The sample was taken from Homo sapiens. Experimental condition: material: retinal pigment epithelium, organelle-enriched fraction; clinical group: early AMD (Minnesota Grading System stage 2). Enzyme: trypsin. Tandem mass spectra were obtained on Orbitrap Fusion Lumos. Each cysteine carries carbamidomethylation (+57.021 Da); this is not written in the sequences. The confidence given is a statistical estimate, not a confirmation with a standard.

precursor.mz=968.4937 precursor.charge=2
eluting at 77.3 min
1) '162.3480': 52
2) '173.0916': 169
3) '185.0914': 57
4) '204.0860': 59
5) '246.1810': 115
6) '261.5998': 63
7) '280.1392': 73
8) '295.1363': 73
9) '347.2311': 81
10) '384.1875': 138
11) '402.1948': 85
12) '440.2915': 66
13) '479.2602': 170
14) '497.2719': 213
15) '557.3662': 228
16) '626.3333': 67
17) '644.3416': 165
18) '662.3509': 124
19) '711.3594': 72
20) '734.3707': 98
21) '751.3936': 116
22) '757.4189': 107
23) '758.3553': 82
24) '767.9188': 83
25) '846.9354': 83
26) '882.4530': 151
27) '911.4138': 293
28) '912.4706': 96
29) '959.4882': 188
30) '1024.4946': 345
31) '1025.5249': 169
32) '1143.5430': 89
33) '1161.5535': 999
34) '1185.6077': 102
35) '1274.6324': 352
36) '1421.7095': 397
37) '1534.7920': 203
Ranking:
#1 TAAGTLFIHLCSESTTVK (confident, 99%)
Mods: only the fixed ones
Elemental formula: C84H138N22O28S
Calculated mass: 1934.9772 Da
Precursor error: -2.2 ppm
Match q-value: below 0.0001
From protein: ATP synthase mitochondrial F1 complex assembly factor 2 (ATPAF2, Q8N5M1)
Residues: 266-283
Species: Homo sapiens
Labelled peaks: 173.0916 b2; 246.1810 y2; 347.2311 y3; 384.1875 b5-H2O; 402.1948 b5; 497.2719 b6-H2O; 644.3416 b7-H2O; 662.3509 b7; 711.3594 y12(2+); 757.4189 b8-H2O; 846.9354 y15(2+); 882.4530 y16(2+); 911.4138 y8; 959.4882 precursor-H2O(2+); 1024.4946 y9; 1143.5430 y10-H2O; 1161.5535 y10; 1185.6077 b11; 1274.6324 y11; 1421.7095 y12; 1534.7920 y13